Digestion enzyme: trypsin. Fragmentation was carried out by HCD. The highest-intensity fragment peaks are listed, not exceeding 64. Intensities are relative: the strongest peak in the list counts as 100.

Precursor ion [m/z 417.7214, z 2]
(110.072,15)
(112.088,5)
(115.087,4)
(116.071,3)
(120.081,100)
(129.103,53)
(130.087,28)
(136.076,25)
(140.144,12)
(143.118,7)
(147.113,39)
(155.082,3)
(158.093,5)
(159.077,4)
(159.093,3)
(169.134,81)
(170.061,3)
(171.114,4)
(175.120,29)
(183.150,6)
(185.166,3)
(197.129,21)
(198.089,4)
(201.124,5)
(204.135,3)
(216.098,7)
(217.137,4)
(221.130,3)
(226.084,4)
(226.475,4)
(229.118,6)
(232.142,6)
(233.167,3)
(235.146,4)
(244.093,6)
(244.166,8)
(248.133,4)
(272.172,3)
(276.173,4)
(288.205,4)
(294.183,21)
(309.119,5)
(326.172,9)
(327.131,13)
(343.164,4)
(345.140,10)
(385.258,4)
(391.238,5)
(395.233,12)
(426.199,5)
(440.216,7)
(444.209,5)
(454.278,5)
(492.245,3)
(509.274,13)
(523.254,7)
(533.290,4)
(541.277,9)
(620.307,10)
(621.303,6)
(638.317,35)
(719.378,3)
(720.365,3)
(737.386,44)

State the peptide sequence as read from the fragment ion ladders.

Taking the precursor at m/z 417.7214 with its charge of 2+, we get a neutral mass of 833.428 Da.

y series, C-terminal residue first, counted from water plus a proton (19.018):
y1 147.113: +128.095 = K
y2 294.183: +147.070 = F
y3 395.233: +101.050 = T
y4 509.274: +114.041 = N
y5 638.317: +129.043 = E
y6 737.386: +99.069 = V
From: last y ion; to: whole peptide (MH+); difference: 97.05 = P

b series | from N-terminus | start H+ (1.007):
b2 197.129: +196.122 = a gap that may be P + V (this step gives no order)
b3 326.172: +129.043 = E
b4 440.216: +114.044 = N
(MH+ - H2O) less the final b ion: 376.21 = a gap, left open

Match: PVENTFK, calculated mass 833.428 Da.

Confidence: secure, 99%
Annotated peaks: imm F at 120.081; y1-H2O at 129.103; y1-NH3 at 130.087; y1 at 147.113; a2 at 169.134; b2 at 197.129; NT-H2O internal at 198.089; VE-CO internal at 201.124; NT internal at 216.098; EN-H2O internal at 226.084; VE internal at 229.118; EN internal at 244.093; y2-H2O at 276.173; y2 at 294.183; b3 at 326.172; ENT-H2O internal at 327.131; VEN internal at 343.164; ENT internal at 345.140; y3 at 395.233; b4 at 440.216; VENT internal at 444.209; y4-NH3 at 492.245; y4 at 509.274; b5-H2O at 523.254; y5-H2O at 620.307; y5 at 638.317; y6-H2O at 719.378; y6-NH3 at 720.365; y6 at 737.386